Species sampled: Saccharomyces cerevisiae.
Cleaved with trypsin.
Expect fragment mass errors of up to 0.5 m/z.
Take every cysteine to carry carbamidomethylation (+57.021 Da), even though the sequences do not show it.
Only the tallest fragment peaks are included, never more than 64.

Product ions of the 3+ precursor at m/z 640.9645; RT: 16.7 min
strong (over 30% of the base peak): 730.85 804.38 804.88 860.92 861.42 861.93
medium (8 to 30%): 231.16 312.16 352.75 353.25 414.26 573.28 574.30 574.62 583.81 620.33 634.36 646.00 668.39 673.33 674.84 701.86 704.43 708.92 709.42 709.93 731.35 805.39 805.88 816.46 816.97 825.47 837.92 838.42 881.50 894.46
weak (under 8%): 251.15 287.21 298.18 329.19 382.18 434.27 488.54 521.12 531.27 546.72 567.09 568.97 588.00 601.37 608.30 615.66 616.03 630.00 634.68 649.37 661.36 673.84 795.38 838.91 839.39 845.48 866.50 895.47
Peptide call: SILFDSLSDHENEEASK
Confidence: 99%
Theoretical neutral mass: 1919.8749 Da | Mass error: -1.7 ppm | Backbone bonds with an ion: 7 of 16 | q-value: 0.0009 | From protein: TATA-binding protein-associated factor MOT1 (MOT1, P32333) | Location: 1062-1078 | Order not shown by the fragments: S1-I2, S8-E13, E14-K17
Ion assignments:
- y(3)-18, 287.21
- y(4), 434.27
- y(10)^2, 573.28
- y(11)^2, 630.00
- y(12)^2, 673.33
- y(13)^2, 730.85
- y(14)^2, 804.38
- b(8)-18, 845.48
- y(15)^2, 860.92